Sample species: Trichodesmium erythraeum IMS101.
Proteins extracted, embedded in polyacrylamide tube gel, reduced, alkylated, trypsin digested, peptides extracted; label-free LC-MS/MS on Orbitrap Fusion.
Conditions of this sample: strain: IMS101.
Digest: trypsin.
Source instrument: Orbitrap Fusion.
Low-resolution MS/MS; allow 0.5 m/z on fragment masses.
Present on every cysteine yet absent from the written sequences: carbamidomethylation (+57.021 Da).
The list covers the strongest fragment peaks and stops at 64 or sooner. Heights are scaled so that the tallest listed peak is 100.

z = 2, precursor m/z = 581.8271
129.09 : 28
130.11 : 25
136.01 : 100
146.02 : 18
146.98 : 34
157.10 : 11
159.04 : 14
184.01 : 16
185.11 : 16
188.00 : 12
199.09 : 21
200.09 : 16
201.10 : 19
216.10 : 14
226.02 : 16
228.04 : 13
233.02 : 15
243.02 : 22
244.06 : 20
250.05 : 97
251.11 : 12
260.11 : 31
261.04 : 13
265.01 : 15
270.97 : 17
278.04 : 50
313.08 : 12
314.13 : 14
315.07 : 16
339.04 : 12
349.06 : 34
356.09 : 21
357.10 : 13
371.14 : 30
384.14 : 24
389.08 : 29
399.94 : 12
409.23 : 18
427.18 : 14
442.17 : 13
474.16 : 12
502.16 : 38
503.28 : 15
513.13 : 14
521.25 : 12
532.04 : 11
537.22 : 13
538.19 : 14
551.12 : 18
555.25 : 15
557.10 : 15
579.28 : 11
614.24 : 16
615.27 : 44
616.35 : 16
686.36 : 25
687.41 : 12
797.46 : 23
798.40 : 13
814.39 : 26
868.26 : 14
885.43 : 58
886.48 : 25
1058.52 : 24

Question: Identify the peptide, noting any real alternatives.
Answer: NYAQAILELK (99%)

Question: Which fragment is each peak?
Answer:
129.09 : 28 y1-H2O
130.11 : 25 ?
136.01 : 100 immonium Y
146.02 : 18 ?
146.98 : 34 y1
157.10 : 11 ?
159.04 : 14 ?
184.01 : 16 ?
185.11 : 16 ?
188.00 : 12 ?
199.09 : 21 ?
200.09 : 16 ?
201.10 : 19 ?
216.10 : 14 ?
226.02 : 16 ?
228.04 : 13 ?
233.02 : 15 ?
243.02 : 22 y2-NH3
244.06 : 20 ?
250.05 : 97 a2
251.11 : 12 ?
260.11 : 31 y2
261.04 : 13 ?
265.01 : 15 ?
270.97 : 17 ?
278.04 : 50 b2
313.08 : 12 ?
314.13 : 14 ?
315.07 : 16 ?
339.04 : 12 ?
349.06 : 34 b3
356.09 : 21 ?
357.10 : 13 ?
371.14 : 30 y3-H2O
384.14 : 24 ?
389.08 : 29 y3
399.94 : 12 ?
409.23 : 18 ?
427.18 : 14 ?
442.17 : 13 ?
474.16 : 12 ?
502.16 : 38 y4
503.28 : 15 y4 iso1
513.13 : 14 ?
521.25 : 12 ?
532.04 : 11 ?
537.22 : 13 ?
538.19 : 14 ?
551.12 : 18 ?
555.25 : 15 ?
557.10 : 15 ?
579.28 : 11 ?
614.24 : 16 ?
615.27 : 44 y5
616.35 : 16 y5 iso1
686.36 : 25 y6
687.41 : 12 y6 iso1
797.46 : 23 ?
798.40 : 13 ?
814.39 : 26 y7
868.26 : 14 ?
885.43 : 58 y8
886.48 : 25 y8 iso1
1058.52 : 24 ?

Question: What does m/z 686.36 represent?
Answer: The annotation at m/z 686.36 is y6, which stands for the last 6 residues (AILELK), charge 1+.

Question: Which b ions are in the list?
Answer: b2 and b3.

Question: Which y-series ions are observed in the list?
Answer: y1, y2, y3, y4, y5, y6, y7 and y8.